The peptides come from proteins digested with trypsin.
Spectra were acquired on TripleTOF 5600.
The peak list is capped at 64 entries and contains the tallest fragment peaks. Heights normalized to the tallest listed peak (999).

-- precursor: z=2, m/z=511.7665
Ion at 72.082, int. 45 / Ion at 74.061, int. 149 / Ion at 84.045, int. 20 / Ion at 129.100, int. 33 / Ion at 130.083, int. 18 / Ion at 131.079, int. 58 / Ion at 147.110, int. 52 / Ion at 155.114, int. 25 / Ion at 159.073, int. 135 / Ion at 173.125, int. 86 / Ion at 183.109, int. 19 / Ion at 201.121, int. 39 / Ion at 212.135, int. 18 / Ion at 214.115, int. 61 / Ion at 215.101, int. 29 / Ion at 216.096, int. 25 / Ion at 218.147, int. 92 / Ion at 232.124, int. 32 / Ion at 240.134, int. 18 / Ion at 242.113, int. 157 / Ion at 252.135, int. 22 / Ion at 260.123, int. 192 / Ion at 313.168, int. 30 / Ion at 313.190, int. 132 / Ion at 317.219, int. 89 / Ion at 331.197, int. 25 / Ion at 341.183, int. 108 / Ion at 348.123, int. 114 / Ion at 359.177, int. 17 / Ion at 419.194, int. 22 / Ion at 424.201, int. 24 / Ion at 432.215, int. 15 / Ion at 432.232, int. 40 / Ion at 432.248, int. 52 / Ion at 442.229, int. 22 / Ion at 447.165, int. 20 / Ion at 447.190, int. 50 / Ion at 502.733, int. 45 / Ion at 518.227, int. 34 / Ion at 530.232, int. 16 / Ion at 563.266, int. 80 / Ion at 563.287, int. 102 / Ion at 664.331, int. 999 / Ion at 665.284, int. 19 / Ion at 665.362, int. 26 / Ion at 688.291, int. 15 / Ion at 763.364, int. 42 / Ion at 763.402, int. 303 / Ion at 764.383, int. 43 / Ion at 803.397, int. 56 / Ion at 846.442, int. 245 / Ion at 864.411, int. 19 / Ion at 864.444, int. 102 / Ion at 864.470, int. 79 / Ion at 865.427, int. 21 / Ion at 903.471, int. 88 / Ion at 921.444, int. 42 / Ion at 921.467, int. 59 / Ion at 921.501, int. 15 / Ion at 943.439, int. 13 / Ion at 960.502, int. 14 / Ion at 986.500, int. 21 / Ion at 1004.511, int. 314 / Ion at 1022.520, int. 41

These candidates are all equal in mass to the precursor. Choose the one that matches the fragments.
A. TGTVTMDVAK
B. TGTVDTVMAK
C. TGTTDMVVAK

Answer: A
Tally of matched b and y ions: 11 for A, 8 for B and 8 for C.

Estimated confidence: 0.99
Peak labels: [(72.082, "imm V"), (74.061, "a1"), (129.100, "y1-H2O"), (130.083, "y1-NH3"), (131.079, "a2"), (147.110, "y1"), (159.073, "b2"), (201.121, "y2-NH3"), (215.101, "internal DV"), (218.147, "y2"), (232.124, "a3"), (242.113, "b3-H2O"), (260.123, "b3"), (317.219, "y3"), (341.183, "b4-H2O"), (348.123, "internal TMD"), (424.201, "y8-NH3^2"), (432.248, "y4"), (442.229, "b5-H2O"), (447.190, "internal VTMD"), (563.287, "y5"), (664.331, "y6"), (688.291, "b7-H2O"), (763.402, "y7"), (846.442, "y8-H2O"), (864.444, "y8"), (903.471, "y9-H2O"), (921.467, "y9"), (1022.520, "precursor")]